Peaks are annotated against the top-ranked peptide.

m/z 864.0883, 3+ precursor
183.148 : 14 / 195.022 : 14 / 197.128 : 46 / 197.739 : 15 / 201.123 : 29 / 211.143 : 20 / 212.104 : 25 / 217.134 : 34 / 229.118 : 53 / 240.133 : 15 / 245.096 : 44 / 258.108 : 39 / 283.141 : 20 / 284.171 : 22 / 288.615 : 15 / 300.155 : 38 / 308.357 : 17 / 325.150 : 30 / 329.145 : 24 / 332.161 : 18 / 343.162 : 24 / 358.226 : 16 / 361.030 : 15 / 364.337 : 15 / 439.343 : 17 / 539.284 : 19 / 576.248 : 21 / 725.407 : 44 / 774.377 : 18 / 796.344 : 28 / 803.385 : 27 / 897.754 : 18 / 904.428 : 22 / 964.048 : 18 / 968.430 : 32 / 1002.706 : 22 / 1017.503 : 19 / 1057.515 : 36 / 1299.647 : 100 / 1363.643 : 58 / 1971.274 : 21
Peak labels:
| m/z | ion |
|---|---|
| 796.344 | y6 |
| 968.430 | y8 +TA |
| 1363.643 | y13 |
| 229.118 | b2 +EV |
| 343.162 | b3 +N |
| 539.284 | b5 +PV |
| 803.385 | y7-CH4SO |
| 904.428 | y8-CH4SO |
| 1299.647 | y13-CH4SO |
| 325.150 | b3-H2O |
| 201.123 | a2 |
| 212.104 | int PGG |
| 283.141 | int PGGA |
| 332.161 | int PFS |
| 576.248 | int PFSPM(ox) |
Best hit: EVNPVIPFSPM(ox)PGGALTANTQM(ox)MR
Match confidence: 0.55
Other contenders: EVNPVIPFSPM(ox)PGGALTANTQMM(ox)R (0.35)
Positional isomers that this scan does not fully resolve.

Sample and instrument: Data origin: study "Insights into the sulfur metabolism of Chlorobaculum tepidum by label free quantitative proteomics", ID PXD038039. This sample is of Chlorobaculum tepidum TLS origin. The sample: material: whole cell lysate; time: 40 hours post incubation. Cleavage enzyme: trypsin. How were the ions fragmented? By HCD.